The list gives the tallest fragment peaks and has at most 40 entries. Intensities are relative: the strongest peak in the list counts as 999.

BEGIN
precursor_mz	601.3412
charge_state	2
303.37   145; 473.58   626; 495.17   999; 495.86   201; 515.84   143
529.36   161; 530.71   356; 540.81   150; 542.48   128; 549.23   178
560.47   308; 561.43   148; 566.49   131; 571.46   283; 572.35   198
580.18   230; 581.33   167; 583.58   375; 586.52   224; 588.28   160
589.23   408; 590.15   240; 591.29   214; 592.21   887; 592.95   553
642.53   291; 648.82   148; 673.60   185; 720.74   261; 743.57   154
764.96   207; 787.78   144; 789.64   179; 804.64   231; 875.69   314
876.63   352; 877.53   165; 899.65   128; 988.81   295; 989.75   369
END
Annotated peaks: {"303.37": "y2", "560.47": "y5", "673.60": "y6", "804.64": "y7", "875.69": "y8", "988.81": "y9", "495.17": "y9++", "529.36": "b5", "642.53": "b6", "899.65": "b9", "542.48": "y5-H2O", "592.21": "precursor-H2O++", "561.43": "y5 iso1"}
Peptide matches:
* NVLAMIAADRK	99%
Mods: none | Chemical formula: C51H92N16O15S | Mass error: +2.5 ppm | Share of listed intensity explained: 38% | Bond coverage: 6 of 10 | Measured neutral mass: 1200.668 Da | Stretches of unproven order: N1-V2, A7-D9, R10-K11

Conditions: This one is from Selaginella moellendorffii. Sample conditions: run type: fraction series; material: green tissue; extract: native protein extract, size exclusion chromatography; fraction: SEC fraction 20. Digestion of the proteins employed trypsin. Instrument of acquisition: Orbitrap Fusion Lumos. Low-resolution MS/MS; allow 0.5 m/z on fragment masses.